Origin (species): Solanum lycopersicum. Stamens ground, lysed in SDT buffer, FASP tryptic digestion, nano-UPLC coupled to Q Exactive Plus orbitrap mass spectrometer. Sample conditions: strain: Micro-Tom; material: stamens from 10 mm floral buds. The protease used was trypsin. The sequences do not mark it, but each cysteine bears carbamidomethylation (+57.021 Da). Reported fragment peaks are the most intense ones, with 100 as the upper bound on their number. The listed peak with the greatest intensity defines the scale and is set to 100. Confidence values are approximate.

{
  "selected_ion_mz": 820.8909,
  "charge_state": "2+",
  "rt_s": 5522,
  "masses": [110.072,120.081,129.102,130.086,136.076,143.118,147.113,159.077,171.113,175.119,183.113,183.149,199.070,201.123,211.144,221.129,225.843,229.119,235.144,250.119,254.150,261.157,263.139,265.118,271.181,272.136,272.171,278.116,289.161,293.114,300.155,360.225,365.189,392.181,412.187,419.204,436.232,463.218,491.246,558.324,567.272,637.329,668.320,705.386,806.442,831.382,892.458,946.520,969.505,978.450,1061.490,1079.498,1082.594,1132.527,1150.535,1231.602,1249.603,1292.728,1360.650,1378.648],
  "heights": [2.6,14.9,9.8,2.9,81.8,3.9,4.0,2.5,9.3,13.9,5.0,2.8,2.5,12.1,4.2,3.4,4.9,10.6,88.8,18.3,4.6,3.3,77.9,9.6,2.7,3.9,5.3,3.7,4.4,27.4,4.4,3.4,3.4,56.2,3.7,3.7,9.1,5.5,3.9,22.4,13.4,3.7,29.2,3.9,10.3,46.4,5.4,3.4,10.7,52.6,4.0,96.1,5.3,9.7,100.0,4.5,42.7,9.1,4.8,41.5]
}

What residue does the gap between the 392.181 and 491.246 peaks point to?
The spacing of 99.065 matches valine (V), whose residue mass is 99.068.

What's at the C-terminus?
Residue: arginine (R).

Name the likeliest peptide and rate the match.
VYEVATFYTMFNR
Reliability: 0.99

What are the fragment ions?
imm F (120.081); imm Y (136.076); internal VA-CO (143.118); internal VA (171.113); y1 (175.119); internal EV-CO (201.123); internal EV (229.119); a2 (235.144); b2 (263.139); internal YT (265.118); y2-NH3 (272.136); y2 (289.161); internal YE (293.114); internal EVA (300.155); b3 (392.181); internal TFY (412.187); y3-NH3 (419.204); y3 (436.232); internal YEVA (463.218); b4 (491.246); y4 (567.272); y5 (668.320); y6 (831.382); y7 (978.450); y8-H2O (1061.490); y8 (1079.498); y9-H2O (1132.527); y9 (1150.535); y10-H2O (1231.602); y10 (1249.603); y11 (1378.648)

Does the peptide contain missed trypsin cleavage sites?
Count: 0.

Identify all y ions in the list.
y1, y2, y3, y4, y5, y6, y7, y8, y9, y10 and y11.

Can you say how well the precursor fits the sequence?
Calc. m/z 820.8925, error -2.0 ppm.

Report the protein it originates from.
NADH dehydrogenase [ubiquinone] flavoprotein 2, mitochondrial (LOC101244117, A0A3Q7I5P3), residues 106 to 118.